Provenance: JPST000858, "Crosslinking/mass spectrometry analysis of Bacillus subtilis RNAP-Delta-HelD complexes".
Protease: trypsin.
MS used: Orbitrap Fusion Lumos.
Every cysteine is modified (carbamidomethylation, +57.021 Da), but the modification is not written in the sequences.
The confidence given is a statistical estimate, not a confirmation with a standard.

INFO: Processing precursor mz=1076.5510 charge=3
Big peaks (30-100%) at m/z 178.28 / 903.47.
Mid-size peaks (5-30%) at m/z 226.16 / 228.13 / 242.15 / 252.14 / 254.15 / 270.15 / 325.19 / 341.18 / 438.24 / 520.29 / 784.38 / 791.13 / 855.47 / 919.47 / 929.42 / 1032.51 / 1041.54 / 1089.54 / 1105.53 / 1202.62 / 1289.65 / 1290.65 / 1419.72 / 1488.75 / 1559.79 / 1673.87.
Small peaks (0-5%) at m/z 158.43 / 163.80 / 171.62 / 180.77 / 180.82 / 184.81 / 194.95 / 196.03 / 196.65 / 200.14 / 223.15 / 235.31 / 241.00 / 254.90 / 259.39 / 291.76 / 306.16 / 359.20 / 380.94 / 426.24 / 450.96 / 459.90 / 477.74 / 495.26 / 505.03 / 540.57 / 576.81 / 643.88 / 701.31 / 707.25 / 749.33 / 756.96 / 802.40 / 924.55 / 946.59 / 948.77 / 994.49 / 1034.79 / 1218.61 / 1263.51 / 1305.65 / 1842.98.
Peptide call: NLATGEKVEVGEAVGTIAAQSIGEPGTQLTMR
ID confidence: 0.90
Alternatives: none
Calculated mass: 3226.6504 Da | Share of listed intensity explained: 26% | Cleavages seen: 11 of 31 | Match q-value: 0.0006 | Measured neutral mass: 3226.631 Da
Annotation:
a2 200.14
b2 228.13
y4-NH3^2 252.14
y2 306.16
y4 520.29
y8 903.47
y9 1032.51
y10 1089.54
y11 1202.62
y12 1289.65
b27^2 1290.65
y14 1488.75
y15 1559.79